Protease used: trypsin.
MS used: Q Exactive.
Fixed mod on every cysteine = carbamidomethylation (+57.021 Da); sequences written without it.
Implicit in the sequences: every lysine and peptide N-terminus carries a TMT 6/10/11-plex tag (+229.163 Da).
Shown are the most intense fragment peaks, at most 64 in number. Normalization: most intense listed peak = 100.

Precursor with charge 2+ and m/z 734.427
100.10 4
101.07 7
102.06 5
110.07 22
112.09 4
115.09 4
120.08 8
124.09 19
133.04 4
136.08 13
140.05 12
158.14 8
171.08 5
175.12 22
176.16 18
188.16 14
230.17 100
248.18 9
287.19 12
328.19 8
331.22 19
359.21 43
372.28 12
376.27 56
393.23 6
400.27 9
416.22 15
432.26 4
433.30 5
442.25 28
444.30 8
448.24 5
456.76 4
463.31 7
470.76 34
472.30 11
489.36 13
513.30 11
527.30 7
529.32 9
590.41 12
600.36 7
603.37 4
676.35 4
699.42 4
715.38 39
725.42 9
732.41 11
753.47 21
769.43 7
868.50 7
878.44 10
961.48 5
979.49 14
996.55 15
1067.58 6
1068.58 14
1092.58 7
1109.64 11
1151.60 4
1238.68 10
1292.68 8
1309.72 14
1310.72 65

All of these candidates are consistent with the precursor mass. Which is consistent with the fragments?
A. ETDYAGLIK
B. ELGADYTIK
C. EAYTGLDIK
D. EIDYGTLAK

Option B: ELGADYTIK. The counts of b and y ions that match are 6 for A, 15 for B, 6 for C and 6 for D.

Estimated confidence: 99%
Fragment assignments:
376.27 → y1
489.36 → y2
590.41 → y3
753.47 → y4
868.50 → y5
996.55 → y7
1109.64 → y8
359.21 → b1
472.30 → b2
529.32 → b3
600.36 → b4
715.38 → b5
878.44 → b6
979.49 → b7
1092.58 → b8
961.48 → b7-H2O
331.22 → a1
444.30 → a2
725.42 → prec-H2O^2
102.06 → imm(E)
136.08 → imm(Y)
230.17 → whole tag